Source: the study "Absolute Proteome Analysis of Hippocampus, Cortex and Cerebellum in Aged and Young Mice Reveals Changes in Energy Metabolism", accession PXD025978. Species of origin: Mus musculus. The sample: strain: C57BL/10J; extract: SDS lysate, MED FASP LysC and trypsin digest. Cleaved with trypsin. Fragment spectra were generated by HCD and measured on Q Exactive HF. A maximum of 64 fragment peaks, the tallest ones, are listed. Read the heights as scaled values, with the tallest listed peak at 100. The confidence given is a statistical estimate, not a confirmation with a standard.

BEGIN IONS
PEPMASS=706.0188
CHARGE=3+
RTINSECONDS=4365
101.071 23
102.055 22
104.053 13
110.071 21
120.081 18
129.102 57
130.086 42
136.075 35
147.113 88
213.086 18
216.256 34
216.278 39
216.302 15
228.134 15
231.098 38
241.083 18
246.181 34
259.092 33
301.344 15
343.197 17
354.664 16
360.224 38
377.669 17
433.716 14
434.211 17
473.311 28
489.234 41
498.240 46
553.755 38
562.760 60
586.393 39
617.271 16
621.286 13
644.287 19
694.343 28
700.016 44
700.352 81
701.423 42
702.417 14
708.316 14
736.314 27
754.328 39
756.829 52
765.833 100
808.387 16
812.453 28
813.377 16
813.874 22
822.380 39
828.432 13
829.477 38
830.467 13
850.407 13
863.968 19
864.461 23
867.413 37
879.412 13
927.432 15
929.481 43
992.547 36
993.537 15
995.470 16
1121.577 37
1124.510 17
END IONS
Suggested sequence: EEMARHLQEYQDLLNVK
Probability: 0.99
Molecular formula: C91H146N26O30S; Theoretical neutral mass: 2115.0419 Da; Explained intensity: 83%; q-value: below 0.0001; Species: Mus musculus; Precursor neutral mass: 2115.035 Da
Peaks accounted for: 101.071 [immonium Q], 102.055 [a1], 104.053 [immonium M], 110.071 [immonium H], 129.102 [y1-H2O], 130.086 [y1-NH3], 136.075 [immonium Y], 147.113 [y1], 228.134 [LN internal], 231.098 [a2], 241.083 [b2-H2O], 246.181 [y2], 259.092 [b2], 343.197 [y3-NH3], 360.224 [y3], 377.669 [b6^2+], 434.211 [b7^2+], 473.311 [y4], 489.234 [b8-H2O^2+], 498.240 [b8^2+], 553.755 [b9-H2O^2+], 562.760 [b9^2+], 586.393 [y5], 617.271 [b5], 644.287 [b10^2+], 700.016 [parent-H2O^3+], 700.352 [parent-NH3^3+], 701.423 [y6], 708.316 [b11^2+], 736.314 [b6-H2O], 754.328 [b6], 756.829 [b12-H2O^2+], 765.833 [b12^2+], 812.453 [y7-NH3], 813.377 [b13-H2O^2+], 813.874 [b13-NH3^2+], 822.380 [b13^2+], 829.477 [y7], 863.968 [y14^2+], 867.413 [b7], 927.432 [b15-NH3^2+], 929.481 [y15^2+], 992.547 [y8], 995.470 [b8], 1121.577 [y9], 1124.510 [b9]